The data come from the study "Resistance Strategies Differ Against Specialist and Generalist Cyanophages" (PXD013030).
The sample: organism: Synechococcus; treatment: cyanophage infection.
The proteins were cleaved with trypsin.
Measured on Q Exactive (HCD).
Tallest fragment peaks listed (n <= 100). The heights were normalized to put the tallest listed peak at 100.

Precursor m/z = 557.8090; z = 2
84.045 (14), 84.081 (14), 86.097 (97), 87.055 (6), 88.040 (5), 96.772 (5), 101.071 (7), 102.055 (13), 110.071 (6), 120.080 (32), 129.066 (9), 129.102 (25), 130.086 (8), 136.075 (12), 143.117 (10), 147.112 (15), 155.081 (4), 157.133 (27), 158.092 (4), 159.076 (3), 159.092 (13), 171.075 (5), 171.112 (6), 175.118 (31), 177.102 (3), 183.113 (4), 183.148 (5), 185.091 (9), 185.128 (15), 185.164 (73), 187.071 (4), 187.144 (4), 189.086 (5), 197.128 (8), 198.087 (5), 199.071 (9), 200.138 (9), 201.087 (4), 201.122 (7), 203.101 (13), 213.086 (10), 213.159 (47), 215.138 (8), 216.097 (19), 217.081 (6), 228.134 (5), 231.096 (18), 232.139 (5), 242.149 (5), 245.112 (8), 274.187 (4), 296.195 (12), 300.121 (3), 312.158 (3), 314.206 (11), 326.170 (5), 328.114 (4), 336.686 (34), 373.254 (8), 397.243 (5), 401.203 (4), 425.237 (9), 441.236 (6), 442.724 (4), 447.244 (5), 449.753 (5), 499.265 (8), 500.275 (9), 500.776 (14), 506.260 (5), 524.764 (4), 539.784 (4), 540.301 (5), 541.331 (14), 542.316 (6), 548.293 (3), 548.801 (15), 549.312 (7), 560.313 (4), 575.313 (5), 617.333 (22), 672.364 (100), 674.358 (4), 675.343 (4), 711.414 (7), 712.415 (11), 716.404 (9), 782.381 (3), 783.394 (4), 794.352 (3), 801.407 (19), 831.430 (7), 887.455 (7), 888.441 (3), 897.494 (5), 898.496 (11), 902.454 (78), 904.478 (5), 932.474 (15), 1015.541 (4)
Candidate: VLTEPSDVVR (very high, 99%)
PTMs: none | Elemental formula: C48H83N13O17 | Calculated mass: 1113.6030 Da | Mass error: +0.4 ppm
Ions assigned: 175.118 is y1, 274.187 is y2, 373.254 is y3, 575.313 is y5, 672.364 is y6, 336.686 is y6^2, 801.407 is y7, 401.203 is y7^2, 902.454 is y8, 1015.541 is y9, 213.159 is b2, 314.206 is b3, 540.301 is b5, 158.092 is y1-NH3, 783.394 is y7-H2O, 442.724 is y8-H2O^2, 499.265 is y9-H2O^2, 296.195 is b3-H2O, 425.237 is b4-H2O, 185.164 is a2, 548.801 is precursor-H2O^2, 185.091 is internal PS, 187.144 is internal LT-CO, 197.128 is internal LT-H2O, 203.101 is internal TE-CO, 213.086 is internal TE-H2O, 215.138 is internal LT, 231.096 is internal TE, 84.045 is imm(E-H2O), 86.097 is imm(L/I), 88.040 is imm(D), 102.055 is imm(E)